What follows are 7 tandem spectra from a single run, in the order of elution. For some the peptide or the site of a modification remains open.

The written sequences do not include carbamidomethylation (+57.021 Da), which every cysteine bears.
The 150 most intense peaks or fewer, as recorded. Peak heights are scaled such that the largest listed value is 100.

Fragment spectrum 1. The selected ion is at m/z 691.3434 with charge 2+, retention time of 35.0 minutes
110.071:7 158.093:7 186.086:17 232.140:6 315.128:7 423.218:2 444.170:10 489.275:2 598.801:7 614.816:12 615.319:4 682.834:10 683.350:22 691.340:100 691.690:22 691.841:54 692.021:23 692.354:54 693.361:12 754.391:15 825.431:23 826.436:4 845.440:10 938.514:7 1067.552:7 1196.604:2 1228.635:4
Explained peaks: y2 +GR = 232.140; y4 +KE = 489.275; y6 +GH = 683.350; y7 +A = 754.391; y8 +A = 825.431; y9 +L = 938.514; y10 +E = 1067.552; y11 +E = 1196.604; y11^2+ = 598.801; b2 +NA = 186.086; b3 +E = 315.128; b4 +E = 444.170; a2 = 158.093; prec-17^2+ = 682.834; prec^2+ = 691.340; Imm-H = 110.071; prec^2+ isotope = 691.841; y8 isotope = 826.436
Assignment: NAEELAAGHKEGR (0.99)
Molecular formula: C56H92N20O21
Backbone bonds with an ion: 8 of 12
Order not fixed by the main ion series: N1-A2, G8-H9, K10-E11, G12-R13

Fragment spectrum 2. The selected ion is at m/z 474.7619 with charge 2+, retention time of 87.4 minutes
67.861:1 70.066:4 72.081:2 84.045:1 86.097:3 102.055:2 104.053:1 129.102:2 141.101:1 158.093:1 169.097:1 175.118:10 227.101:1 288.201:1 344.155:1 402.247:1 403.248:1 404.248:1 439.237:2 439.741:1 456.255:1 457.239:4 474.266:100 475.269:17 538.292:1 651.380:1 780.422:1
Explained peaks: y1 +R = 175.118; y4 +VTY = 538.292; y5 +L = 651.380; y6 +E = 780.422; b2 +AP = 169.097; y1-17 = 158.093; a2 = 141.101; PE internal = 227.101; Imm-P = 70.066; Imm-V = 72.081; Imm-E-18 = 84.045; Imm-L/I = 86.097; Imm-E = 102.055
Assignment: APELVTYR (0.99)
Molecular formula: C43H69N11O13
Backbone bonds with an ion: 4 of 7
Order not fixed by the main ion series: A1-P2, V5-Y7

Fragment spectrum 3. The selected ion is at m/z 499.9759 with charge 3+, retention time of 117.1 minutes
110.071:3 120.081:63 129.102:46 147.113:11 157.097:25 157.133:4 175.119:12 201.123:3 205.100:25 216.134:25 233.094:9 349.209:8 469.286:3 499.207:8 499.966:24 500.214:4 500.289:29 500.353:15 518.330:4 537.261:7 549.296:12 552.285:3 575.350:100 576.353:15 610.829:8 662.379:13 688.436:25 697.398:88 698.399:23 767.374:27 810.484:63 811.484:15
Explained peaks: y1 +K = 147.113; y5 = 518.330; y6 +G = 575.350; y7 +L = 688.436; b4 = 469.286; b6 +LD = 697.398; b7 +L = 810.484; y1-18 = 129.102; GV internal = 157.097; SK internal = 216.134; y6 isotope = 576.353; b6 isotope = 698.399; b7 isotope = 811.484
Assignment: LRQALDLLGGVSKK (0.45) / LRQAIDLLGGVSKK (0.45)
These differ only by I and L, which have the same mass.

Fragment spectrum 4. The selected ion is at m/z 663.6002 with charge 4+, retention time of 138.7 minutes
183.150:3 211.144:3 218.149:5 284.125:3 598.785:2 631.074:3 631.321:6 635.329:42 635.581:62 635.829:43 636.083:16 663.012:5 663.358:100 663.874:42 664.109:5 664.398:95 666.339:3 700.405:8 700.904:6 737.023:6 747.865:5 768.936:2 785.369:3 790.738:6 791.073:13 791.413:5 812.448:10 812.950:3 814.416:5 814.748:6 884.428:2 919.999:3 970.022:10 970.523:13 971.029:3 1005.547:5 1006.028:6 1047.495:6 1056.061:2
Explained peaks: y2 +AK = 218.149; y12^2+ = 700.405; y13^2+ +H = 768.936; y14^2+ +S = 812.448; y17^2+ +TDV = 970.022; y18^2+ +A = 1005.547; y19^2+ +T = 1056.061; y22^3+ +DGS = 790.738; y23^3+ +A = 814.416; y24^4+ +P = 635.329; b2 +LP = 211.144; a2 = 183.150; PAD internal = 284.125; y24^4+ isotope = 635.581; y24^4+ 2nd isotope = 635.829; y24^4+ 3rd isotope = 636.083; y12^2+ isotope = 700.904; y22^3+ isotope = 791.073; y22^3+ 2nd isotope = 791.413; y14^2+ isotope = 812.950; y23^3+ isotope = 814.748; y17^2+ isotope = 970.523; y17^2+ 2nd isotope = 971.029
Assignment: LPADGSTATDVSHSTIRDHFVLLAK (0.90)
Molecular formula: C116H187N33O38
Backbone bonds with an ion: 10 of 24
Order not fixed by the main ion series: D4-S6, T9-V11, S14-L23, A24-K25

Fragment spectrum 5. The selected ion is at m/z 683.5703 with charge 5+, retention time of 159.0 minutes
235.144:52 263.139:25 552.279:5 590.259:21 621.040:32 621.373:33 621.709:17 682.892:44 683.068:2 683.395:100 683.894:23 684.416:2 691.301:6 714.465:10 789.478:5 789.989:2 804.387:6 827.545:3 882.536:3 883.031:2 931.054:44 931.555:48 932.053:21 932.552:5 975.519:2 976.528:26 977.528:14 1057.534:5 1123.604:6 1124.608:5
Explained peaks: y6 = 714.465; y7 +I = 827.545; y14^2+ = 789.478; y17^2+ +PSV = 931.054; y17^3+ = 621.040; b2 +VY = 263.139; a2 = 235.144; y17^3+ isotope = 621.373; y17^3+ 2nd isotope = 621.709; y17^2+ isotope = 931.555; y17^2+ 2nd isotope = 932.053; y17^2+ 3rd isotope = 932.552
Assignment: VYLEAHTPLDDQGNPSVVDKHTAVINALLKR (0.60)

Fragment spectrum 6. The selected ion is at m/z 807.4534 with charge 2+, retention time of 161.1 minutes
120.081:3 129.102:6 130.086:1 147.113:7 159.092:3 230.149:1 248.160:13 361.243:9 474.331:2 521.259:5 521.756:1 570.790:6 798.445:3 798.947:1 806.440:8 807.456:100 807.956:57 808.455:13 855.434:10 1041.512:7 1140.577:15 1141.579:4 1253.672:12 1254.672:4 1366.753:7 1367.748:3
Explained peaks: y1 +K = 147.113; y2 +T = 248.160; y3 +L = 361.243; y4 +I = 474.331; b8 = 855.434; b9 +W = 1041.512; b9^2+ = 521.259; b10 +V = 1140.577; b10^2+ = 570.790; b11 +I = 1253.672; b12 +L = 1366.753; y1-18 = 129.102; y1-17 = 130.086; y2-18 = 230.149; prec-18^2+ = 798.445; prec^2+ = 807.456; Imm-W = 159.092; b9^2+ isotope = 521.756; prec-18^2+ isotope = 798.947; prec^2+ isotope = 807.956; prec^2+ 2nd isotope = 808.455; b10 isotope = 1141.579; b11 isotope = 1254.672; b12 isotope = 1367.748
Assignment: RGLVEQGDWVILTK (0.90)
Molecular formula: C73H120N20O21
Backbone bonds with an ion: 6 of 13
Order not fixed by the main ion series: R1-D8

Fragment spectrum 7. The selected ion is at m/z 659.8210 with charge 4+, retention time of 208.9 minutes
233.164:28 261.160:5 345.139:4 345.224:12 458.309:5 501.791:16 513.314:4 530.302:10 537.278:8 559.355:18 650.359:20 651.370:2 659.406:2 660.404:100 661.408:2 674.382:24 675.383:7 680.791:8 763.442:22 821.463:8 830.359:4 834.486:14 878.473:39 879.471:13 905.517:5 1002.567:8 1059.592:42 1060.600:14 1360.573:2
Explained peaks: y3 +AVR = 345.224; y4 +L = 458.309; y5 +T = 559.355; y6 +D = 674.382; y8 +GF = 878.473; b3 +TDQ = 345.139; b12 = 1360.573; b12^2+ = 680.791; b15^2+ +LEG = 830.359; y6 isotope = 675.383; y8 isotope = 879.471
Assignment: TDQWDAGRLDSDLEGVGFDTLAVR (0.90)
Molecular formula: C113H174N32O41
Backbone bonds with an ion: 8 of 23
Order not fixed by the main ion series: T1-Q3, W4-D12, L13-G15, G17-F18, A22-R24
Likely co-fragmented peptide: FLGPAALLQAYR (2+, m/z 660.38): b2 = 261.160; y4 = 537.278; y5 = 650.359; y6 = 763.442; y7 = 834.486; y8 = 905.517; y9 = 1002.567; y10 = 1059.592

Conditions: Sample: Pseudomonas putida KT2440. The sample: strain: PaW85 (KT2440 isogenic); material: whole cells; genotype: truA deletion; medium: M9 glucose + casamino acids; time: mid-log phase. Proteins were digested with trypsin. Which instrument? LTQ Orbitrap XL.